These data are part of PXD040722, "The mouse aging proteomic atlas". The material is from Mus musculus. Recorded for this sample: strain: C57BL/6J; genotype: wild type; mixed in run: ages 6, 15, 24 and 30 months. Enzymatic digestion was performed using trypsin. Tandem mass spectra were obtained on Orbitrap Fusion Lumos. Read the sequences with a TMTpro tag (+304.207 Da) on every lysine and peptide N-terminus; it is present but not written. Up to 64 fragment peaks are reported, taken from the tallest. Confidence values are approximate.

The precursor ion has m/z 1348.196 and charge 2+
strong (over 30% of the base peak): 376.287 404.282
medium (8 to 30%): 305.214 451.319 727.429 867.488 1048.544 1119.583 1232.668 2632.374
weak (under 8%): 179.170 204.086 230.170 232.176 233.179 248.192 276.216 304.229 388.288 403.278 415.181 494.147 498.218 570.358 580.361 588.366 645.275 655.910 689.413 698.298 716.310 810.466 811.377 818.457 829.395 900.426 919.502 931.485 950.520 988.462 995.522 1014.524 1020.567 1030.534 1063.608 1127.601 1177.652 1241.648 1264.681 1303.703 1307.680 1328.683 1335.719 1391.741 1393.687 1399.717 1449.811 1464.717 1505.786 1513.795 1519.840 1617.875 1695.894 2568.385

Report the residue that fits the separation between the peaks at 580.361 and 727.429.
The spacing comes out at 147.068. That corresponds to phenylalanine (F), residue mass 147.068.

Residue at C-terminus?
Residue: lysine (K).

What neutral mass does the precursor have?
2694.377 Da; that is (m/z − 1.00728) times 2.

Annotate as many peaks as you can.
404.28 b1
376.29 a1
305.21 whole tag
451.32 y1
867.49 y5-CH4SO
1119.58 b8
1232.67 b9
727.43 y3
1048.54 b7
1303.70 b10
1014.52 y6-CH4SO
580.36 y2
931.49 y5
1328.68 y9-CH4SO
818.46 b5
1399.72 y10-CH4SO
689.41 b4
919.50 b6
1241.65 y8-CH4SO
588.37 b3
810.47 y4-CH4SO
1127.60 y7-CH4SO
645.28 int(PSTETE)
415.18 int(PSTE)
1030.53 b7-H2O
1617.88 b13
570.36 b3-H2O

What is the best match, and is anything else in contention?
{"VPSTETEALASNLM[Oxidation]GM[Oxidation]FEK": "99%"}

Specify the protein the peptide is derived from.
Rab GDP dissociation inhibitor alpha (Gdi1, P50396), residues 119 to 137.

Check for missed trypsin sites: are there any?
Count: 0.

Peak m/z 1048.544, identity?
Ion b7 is the peak at m/z 1048.544: the first 7 residues (VPSTETE), charge 1+.